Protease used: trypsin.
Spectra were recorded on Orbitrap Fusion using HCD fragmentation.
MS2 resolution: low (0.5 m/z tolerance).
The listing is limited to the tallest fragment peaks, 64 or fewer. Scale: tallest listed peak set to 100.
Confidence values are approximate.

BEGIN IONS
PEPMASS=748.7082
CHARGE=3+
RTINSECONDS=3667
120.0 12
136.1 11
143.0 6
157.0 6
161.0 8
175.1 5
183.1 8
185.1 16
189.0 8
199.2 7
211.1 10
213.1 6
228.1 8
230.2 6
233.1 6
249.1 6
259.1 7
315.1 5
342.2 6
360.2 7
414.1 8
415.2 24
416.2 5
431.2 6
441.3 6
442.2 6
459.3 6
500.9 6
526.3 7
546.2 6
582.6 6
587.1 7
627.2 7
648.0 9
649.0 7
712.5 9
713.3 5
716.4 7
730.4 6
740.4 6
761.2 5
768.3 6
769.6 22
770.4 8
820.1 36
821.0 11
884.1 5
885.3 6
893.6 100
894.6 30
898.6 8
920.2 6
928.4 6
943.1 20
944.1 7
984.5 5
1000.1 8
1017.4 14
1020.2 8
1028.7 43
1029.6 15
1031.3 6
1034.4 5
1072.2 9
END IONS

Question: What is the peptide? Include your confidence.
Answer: TSGNVFTLEMLPSRFPYER
Confidence in the match: near certain, 99%

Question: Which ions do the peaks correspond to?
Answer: 120.0 -> F immonium, 136.1 -> Y immonium, 161.0 -> a2, 175.1 -> y1, 189.0 -> b2, 228.1 -> b3-H2O, 342.2 -> b4-H2O, 360.2 -> b4, 441.3 -> b5-H2O, 442.2 -> b5-NH3, 459.3 -> b5, 546.2 -> y4-H2O, 769.6 -> y12(2+), 820.1 -> y13(2+), 893.6 -> y14(2+), 943.1 -> y15(2+), 1000.1 -> y16(2+), 1028.7 -> y17(2+), 1072.2 -> y18(2+)

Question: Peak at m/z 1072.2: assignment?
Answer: What appears at m/z 1072.2 is y18(2+), namely the last 18 residues (SGNVFTLEMLPSRFPYER), charge 2+.

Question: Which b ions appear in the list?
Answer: b2, b4 and b5.

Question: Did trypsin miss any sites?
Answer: 1 missed: after R14.

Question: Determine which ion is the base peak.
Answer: m/z 893.6 is labelled y14(2+), which refers to the last 14 residues (FTLEMLPSRFPYER), charge 2+.